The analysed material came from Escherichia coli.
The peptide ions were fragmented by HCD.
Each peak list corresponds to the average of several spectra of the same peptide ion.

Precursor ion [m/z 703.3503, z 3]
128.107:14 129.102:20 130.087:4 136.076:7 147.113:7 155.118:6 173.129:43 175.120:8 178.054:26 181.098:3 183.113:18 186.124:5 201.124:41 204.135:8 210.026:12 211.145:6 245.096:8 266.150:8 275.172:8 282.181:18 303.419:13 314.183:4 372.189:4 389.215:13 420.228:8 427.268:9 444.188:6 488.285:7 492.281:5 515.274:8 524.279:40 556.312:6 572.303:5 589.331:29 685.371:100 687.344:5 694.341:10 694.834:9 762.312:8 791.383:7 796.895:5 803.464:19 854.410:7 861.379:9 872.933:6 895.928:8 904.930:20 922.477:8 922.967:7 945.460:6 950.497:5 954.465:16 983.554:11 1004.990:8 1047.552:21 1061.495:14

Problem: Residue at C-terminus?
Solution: K (lysine).

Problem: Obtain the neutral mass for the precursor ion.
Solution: 2107.029 Da, which is the difference m/z − 1.00728 multiplied by 3.

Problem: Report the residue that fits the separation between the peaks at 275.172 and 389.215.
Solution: The gap comes to 114.043. The residue that fits is asparagine (N), residue mass 114.043.

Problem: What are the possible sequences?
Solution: VTVTDKQC[Carbamidomethyl]EPM[Oxidation]TITVNAGK
How sure: very strong

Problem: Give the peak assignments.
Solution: {"173.129": "a2", "201.124": "b2", "524.279": "y10^2+", "589.331": "y6", "1047.552": "y10", "904.930": "y16^2+", "129.102": "y1-H2O", "803.464": "y8", "183.113": "b2-H2O", "282.181": "b3-H2O", "954.465": "y17^2+", "1061.495": "b9", "389.215": "y4", "983.554": "y10-CH4SO", "922.477": "y17-CH4SO^2+", "275.172": "y3", "515.274": "y10-H2O^2+", "245.096": "int. PM[Oxidation]", "204.135": "y2", "895.928": "y16-H2O^2+", "1004.990": "y18^2+", "854.410": "y15^2+", "147.113": "y1", "922.967": "y17-CH4SO^2+ iso1", "488.285": "y5", "872.933": "y16-CH4SO^2+", "945.460": "y17-H2O^2+", "796.895": "y14^2+", "950.497": "y9", "492.281": "y10-CH4SO^2+", "572.303": "y6-NH3", "186.124": "y2-H2O", "130.087": "y1-NH3", "372.189": "y4-NH3"}